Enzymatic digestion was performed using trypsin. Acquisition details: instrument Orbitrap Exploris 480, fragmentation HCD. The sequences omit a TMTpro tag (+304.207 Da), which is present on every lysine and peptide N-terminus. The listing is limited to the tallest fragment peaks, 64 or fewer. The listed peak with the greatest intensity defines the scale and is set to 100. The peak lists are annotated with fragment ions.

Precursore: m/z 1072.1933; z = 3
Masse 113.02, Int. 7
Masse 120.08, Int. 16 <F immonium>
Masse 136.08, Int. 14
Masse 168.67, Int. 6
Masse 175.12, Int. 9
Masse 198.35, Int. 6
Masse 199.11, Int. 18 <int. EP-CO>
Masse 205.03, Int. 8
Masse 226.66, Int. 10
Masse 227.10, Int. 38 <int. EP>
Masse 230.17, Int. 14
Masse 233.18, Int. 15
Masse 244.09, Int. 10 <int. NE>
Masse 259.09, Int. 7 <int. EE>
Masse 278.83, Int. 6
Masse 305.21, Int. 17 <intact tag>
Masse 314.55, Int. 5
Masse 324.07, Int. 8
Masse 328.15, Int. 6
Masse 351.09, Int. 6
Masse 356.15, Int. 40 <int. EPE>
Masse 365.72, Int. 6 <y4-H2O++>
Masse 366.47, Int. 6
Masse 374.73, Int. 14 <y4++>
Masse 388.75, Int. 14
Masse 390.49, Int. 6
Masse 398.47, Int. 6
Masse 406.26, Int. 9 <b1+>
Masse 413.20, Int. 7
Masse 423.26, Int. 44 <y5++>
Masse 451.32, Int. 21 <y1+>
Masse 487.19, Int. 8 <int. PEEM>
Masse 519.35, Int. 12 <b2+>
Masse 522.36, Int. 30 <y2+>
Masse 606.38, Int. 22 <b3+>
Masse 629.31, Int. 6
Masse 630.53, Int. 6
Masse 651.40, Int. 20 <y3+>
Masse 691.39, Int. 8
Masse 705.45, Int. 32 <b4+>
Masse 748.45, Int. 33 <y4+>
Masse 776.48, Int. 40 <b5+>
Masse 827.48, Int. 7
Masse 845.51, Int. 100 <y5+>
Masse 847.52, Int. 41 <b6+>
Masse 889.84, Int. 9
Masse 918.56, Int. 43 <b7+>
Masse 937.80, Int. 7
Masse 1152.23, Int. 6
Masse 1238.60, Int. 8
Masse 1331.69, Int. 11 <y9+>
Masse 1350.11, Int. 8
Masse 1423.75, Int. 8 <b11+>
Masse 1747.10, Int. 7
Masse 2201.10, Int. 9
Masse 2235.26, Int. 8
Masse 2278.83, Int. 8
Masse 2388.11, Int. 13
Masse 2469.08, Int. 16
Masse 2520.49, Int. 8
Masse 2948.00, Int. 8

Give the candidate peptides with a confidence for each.
TLSVAAAFNEDEDSEPEEMPPEAK
Confidence: 99%
Runners-up: none close

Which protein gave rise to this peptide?
PEST proteolytic signal-containing nuclear protein (PCNP, Q8WW12), residues 106 to 129.

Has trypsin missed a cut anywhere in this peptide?
No missed cleavages.

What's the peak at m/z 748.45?
m/z 748.45 is due to y4+, that is, the last 4 residues (PEAK), charge 1+.

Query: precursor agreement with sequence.
Taking 1072.1913 as the calculated m/z, the error equals +1.9 ppm.